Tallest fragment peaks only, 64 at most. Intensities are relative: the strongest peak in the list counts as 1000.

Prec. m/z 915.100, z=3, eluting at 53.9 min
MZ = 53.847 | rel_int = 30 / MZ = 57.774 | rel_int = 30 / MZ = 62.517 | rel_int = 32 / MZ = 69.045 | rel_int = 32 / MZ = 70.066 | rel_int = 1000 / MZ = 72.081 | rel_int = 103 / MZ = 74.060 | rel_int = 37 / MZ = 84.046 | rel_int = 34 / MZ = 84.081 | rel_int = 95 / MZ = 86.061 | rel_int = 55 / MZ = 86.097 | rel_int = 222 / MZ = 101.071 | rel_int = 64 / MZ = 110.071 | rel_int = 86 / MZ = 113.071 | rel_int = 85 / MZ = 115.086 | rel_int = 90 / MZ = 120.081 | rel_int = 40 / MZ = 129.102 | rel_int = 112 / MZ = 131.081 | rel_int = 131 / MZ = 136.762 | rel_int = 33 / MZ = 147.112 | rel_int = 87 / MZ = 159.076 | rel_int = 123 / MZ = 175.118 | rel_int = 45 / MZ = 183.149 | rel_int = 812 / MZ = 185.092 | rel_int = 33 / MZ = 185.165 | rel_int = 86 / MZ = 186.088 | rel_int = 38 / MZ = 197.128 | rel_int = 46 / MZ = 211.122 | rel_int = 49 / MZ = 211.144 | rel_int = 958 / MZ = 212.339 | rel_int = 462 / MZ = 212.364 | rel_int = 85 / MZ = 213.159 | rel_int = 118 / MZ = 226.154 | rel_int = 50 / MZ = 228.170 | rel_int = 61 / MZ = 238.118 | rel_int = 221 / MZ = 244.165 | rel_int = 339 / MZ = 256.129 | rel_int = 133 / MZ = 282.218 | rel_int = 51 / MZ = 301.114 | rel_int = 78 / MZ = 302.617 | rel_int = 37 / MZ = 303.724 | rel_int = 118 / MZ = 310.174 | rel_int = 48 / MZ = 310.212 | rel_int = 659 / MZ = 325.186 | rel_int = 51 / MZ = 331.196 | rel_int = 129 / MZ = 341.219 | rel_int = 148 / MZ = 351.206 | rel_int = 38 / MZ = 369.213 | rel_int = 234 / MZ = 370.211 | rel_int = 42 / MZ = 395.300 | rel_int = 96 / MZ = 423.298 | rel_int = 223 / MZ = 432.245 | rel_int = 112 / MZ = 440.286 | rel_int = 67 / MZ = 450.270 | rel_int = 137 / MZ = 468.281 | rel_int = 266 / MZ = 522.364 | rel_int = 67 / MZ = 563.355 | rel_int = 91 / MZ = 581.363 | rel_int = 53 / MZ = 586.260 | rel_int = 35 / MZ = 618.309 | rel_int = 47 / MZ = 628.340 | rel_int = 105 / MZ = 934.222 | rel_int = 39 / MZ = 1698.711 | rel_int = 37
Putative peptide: GTPLVIVGENSHWEDDGAFTGETSPK
Confidence: strong
Mods: none; Chemical formula: C120H179N31O43; Bond coverage: 10 of 25; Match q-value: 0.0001; Measured neutral mass: 2742.278 Da
Ions assigned: 147.11 -> y1, 74.06 -> y1++, 244.17 -> y2, 331.20 -> y3, 432.25 -> y4, 618.31 -> y6, 159.08 -> b2, 256.13 -> b3, 369.21 -> b4, 468.28 -> b5, 581.36 -> b6, 129.10 -> y1-H2O, 226.15 -> y2-H2O, 238.12 -> b3-H2O, 351.21 -> b4-H2O, 450.27 -> b5-H2O, 563.36 -> b6-H2O, 131.08 -> a2, 341.22 -> a4, 440.29 -> a5, 183.15 -> internal-PL-CO, 185.09 -> internal-SP, 185.17 -> internal-LV-CO, 211.14 -> internal-PL, 213.16 -> internal-LV, 301.11 -> internal-GEN, 310.21 -> internal-PLV, 423.30 -> internal-PLVI, 522.36 -> internal-PLVIV, 70.07 -> immonium P, 72.08 -> immonium V, 84.05 -> immonium E-H2O, 84.08 -> immonium K-NH3, 86.10 -> immonium L/I, 110.07 -> immonium H, 120.08 -> immonium F

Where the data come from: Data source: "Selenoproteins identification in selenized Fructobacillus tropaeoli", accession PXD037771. The sample comes from Fructobacillus tropaeoli. Proteolysis was carried out with trypsin. Precursors were fragmented using HCD; instrument: Q Exactive HF.